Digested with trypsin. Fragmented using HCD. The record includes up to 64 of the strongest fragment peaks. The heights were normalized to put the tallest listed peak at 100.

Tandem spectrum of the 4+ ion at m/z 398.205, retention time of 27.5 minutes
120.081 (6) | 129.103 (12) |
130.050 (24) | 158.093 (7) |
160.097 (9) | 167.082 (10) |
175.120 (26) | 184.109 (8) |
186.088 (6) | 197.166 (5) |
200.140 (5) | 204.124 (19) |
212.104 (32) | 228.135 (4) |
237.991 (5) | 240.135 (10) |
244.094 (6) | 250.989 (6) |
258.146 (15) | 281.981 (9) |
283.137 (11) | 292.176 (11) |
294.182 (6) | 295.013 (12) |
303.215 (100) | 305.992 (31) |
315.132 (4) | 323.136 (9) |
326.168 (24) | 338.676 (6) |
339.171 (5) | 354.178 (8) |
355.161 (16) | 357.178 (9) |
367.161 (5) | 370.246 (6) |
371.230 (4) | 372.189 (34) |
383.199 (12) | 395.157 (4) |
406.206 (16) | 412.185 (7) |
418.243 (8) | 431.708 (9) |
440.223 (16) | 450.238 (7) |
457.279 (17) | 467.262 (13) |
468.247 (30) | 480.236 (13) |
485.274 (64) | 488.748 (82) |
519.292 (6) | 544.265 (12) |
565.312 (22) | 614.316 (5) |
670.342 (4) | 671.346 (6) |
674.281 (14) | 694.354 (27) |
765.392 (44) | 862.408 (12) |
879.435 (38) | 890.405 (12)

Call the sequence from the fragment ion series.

The uncharged mass of the precursor at m/z 398.205 (4+) is 1588.791 Da.

The y series goes from the C-terminus, and its starting value is water plus a proton (19.018):
y1 175.120: +156.102 = R
y2 303.215: +128.095 = K
y3 418.243: +115.028 = D
y4 565.312: +147.069 = F
y5 694.354: +129.042 = E
y6 765.392: +71.038 = A
y7 879.435: +114.043 = N
Step from the last y ion to MH+: 710.36 = a gap, left open

b ions read from the N-terminal end; the starting point is a proton (1.007):
b2 258.146: +257.139 = a gap that could be E + K, or R + T
b3 372.189: +114.043 = N
b4 485.274: +113.085 = L/I
b5 614.316: +129.042 = E

Joining the ladders at b 614.316 and y 879.435: 97.05 = P

Sequence with mass gaps: (257.139 Da)NLEPNAEFDKR. Leu and Ile weigh the same, so both are written L.

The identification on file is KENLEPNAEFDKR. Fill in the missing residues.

257.139: KE, 257.138 by calculation
Peptide mass: 1588.785 Da (calculated).

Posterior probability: 99%
Annotation: 120.081 is Imm-F; 158.093 is y_1-17; 175.120 is y_1; 184.109 is internal PN-28; 186.088 is internal NA; 200.140 is internal NL-28; 212.104 is internal PN; 228.135 is internal NL; 240.135 is b_2-18; 244.094 is internal EN; 258.146 is b_2; 303.215 is y_2; 315.132 is internal NAE; 326.168 is y_8(3+); 338.676 is y_5-18(2+); 339.171 is y_5-17(2+); 354.178 is b_3-18; 355.161 is b_3-17; 357.178 is internal ENL; 372.189 is b_3; 383.199 is y_6(2+); 412.185 is internal EPNA; 418.243 is y_3; 431.708 is y_7-17(2+); 440.223 is y_7(2+); 457.279 is a_4; 467.262 is b_4-18; 468.247 is b_4-17; 480.236 is y_8-17(2+); 485.274 is b_4; 488.748 is y_8(2+); 544.265 is y_9-18(2+); 565.312 is y_4; 614.316 is b_5; 674.281 is internal PNAEFD; 694.354 is y_5; 765.392 is y_6; 862.408 is y_7-17; 879.435 is y_7